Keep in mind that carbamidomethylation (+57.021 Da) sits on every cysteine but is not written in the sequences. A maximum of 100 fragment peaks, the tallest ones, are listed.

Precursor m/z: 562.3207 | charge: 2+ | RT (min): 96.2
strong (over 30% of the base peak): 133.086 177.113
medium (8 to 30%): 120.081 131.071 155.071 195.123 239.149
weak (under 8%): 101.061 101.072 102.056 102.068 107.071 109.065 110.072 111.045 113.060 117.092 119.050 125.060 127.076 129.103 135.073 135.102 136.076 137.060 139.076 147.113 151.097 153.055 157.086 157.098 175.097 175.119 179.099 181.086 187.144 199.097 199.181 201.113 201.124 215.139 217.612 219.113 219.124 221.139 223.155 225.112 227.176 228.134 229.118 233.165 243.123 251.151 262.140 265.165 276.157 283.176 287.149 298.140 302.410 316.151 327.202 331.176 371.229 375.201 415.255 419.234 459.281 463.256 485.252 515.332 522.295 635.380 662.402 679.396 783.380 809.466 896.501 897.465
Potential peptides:
#1 ILW[Dioxidation]FIPFR, low
Neutral mass: 1122.627 Da
Peaks accounted for: 120.081 immonium F, 175.119 y1, 199.181 a2, 227.176 b2, 679.396 y5, 897.465 y6

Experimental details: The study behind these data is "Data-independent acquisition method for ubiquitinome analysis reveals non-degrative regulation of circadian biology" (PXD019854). Origin (species): Homo sapiens. Sample details: strain: U2OS; material: cells; treatment: MG132 (proteasome inhibitor); dose: 10 µM; time: 4 h; medium: DMEM with 10% fetal bovine serum; extract: diGly (K-ε-GG) antibody enrichment; fraction: pool P1. The proteins underwent trypsin digestion. Note that the data were acquired on Q Exactive with HCD fragmentation.